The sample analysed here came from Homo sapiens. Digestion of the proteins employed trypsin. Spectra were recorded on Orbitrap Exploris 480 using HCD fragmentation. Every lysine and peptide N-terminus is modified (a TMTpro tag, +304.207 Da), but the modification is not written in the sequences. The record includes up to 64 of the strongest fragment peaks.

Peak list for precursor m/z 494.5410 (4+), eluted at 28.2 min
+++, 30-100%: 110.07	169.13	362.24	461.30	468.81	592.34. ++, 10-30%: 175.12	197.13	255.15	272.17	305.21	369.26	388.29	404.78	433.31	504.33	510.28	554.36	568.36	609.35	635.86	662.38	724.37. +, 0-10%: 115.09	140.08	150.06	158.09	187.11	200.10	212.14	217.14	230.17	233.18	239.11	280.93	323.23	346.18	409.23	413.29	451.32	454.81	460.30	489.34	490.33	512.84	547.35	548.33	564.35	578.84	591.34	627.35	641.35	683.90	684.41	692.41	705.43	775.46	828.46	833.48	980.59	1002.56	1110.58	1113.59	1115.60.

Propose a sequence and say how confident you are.
GVMINKDVTHPR 99%

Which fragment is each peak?
imm(H) at 110.07; y1-NH3 at 158.09; y1 at 175.12; internal TH at 239.11; y2-NH3 at 255.15; y2 at 272.17; intact tag at 305.21; b1 at 362.24; y3 at 409.23; a2 at 433.31; b2 at 461.30; y4 at 510.28; internal NK at 547.35; a3 at 564.35; y7 2+ at 578.84; y5-H2O at 591.34; b3 at 592.34; y5 at 609.35; y8-NH3 2+ at 627.35; y8 2+ at 635.86; internal NKD at 662.38; b7 2+ at 683.90; b7 2+ isotope at 684.41; y9 2+ at 692.41; b4 at 705.43; y6 at 724.37; internal INKD at 775.46

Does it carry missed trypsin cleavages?
Yes; the enzyme missed 1, after K6.

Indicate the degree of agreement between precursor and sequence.
Since the calculated m/z is 494.5405, the error works out to +1.0 ppm.

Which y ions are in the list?
y1, y2, y3, y4, y5, y6, y7, y8 and y9.